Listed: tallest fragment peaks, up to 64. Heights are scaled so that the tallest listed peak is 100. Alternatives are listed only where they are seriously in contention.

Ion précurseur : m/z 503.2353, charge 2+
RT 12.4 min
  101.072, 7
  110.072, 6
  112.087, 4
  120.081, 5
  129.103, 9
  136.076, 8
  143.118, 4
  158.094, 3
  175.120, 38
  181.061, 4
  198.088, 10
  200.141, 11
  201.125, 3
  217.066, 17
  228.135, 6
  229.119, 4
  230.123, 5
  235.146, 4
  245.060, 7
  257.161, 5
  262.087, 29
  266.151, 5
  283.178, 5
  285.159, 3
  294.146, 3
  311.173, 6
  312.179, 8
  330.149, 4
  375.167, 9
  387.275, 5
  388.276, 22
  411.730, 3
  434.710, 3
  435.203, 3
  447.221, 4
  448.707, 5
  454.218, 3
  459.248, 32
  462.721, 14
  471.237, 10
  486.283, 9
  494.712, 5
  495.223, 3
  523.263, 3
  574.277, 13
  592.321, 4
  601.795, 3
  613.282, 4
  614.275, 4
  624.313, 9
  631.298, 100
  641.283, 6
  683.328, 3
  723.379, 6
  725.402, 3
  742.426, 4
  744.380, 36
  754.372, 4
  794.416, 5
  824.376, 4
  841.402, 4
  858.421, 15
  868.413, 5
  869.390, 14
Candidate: M[+15.9949]NIGDFHR
Estimated confidence: very strong, 99%
Close rivals: none
Modifications: oxidation on M1; Chemical formula: C42H64N14O13S; Theoretical neutral mass: 1004.4498 Da; Error: +6.2 ppm; Order not shown by the fragments: none
Ion assignments: 110.072 imm H; 112.087 imm R-NH3; 120.081 imm F; 158.094 y1-NH3; 175.120 y1; 198.088 b2-CH4SO; 200.141 int. NI-CO; 228.135 int. NI; 245.060 b2-NH3; 262.087 b2; 285.159 int. NIG; 311.173 b3-CH4SO; 312.179 y2; 375.167 b3; 459.248 y3; 471.237 precursor-CH4SO++; 574.277 y4; 613.282 y5-H2O; 614.275 y5-NH3; 631.298 y5; 744.380 y6; 841.402 y7-NH3; 858.421 y7

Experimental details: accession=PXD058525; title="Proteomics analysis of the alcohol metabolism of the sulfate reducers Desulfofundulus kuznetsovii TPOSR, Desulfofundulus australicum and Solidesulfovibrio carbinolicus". Experimental condition: material: cells; genotype: wild type; treatment: electron donor: ethanol; dose: 20 mM; medium: sulfate basal medium with cobalt and vitamin B12; time: mid-exponential phase. The digest was prepared with trypsin. Instrument and fragmentation method: Orbitrap Exploris 480, HCD.